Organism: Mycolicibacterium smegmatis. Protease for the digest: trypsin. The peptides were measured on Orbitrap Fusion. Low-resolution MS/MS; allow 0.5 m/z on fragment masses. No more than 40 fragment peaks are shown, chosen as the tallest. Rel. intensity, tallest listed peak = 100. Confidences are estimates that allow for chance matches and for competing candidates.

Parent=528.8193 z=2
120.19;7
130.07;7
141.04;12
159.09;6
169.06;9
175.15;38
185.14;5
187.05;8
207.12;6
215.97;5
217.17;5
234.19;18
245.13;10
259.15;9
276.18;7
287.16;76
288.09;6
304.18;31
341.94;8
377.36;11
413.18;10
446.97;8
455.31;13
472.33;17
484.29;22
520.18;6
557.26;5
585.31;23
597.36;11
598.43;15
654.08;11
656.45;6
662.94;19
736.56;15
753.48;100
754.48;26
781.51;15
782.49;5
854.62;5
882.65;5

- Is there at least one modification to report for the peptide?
  No reportable modification.

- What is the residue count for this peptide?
  9 residues long.

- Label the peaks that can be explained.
    175.15 y1+
  259.15 y2-NH3+
  287.16 b2-NH3+
  304.18 b2+
  377.36 y7++
  472.33 y4+ or b4+
  585.31 y5+ or b5+
  656.45 y6+
  753.48 y7+
  754.48 y7+ isotope
  781.51 b7+
  782.49 b7+ isotope
  854.62 a8+
  882.65 b8+

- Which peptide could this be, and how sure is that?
  FRPALPVTR
Confidence in the match: almost certain
Other candidates: none close

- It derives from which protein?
  L-lysine-epsilon aminotransferase (lat, I7FH82), residues 429 to 437.

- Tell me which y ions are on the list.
  y1, y6 and y7.

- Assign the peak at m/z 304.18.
  The annotation at m/z 304.18 is b2+, which stands for the first 2 residues (FR), charge 1+.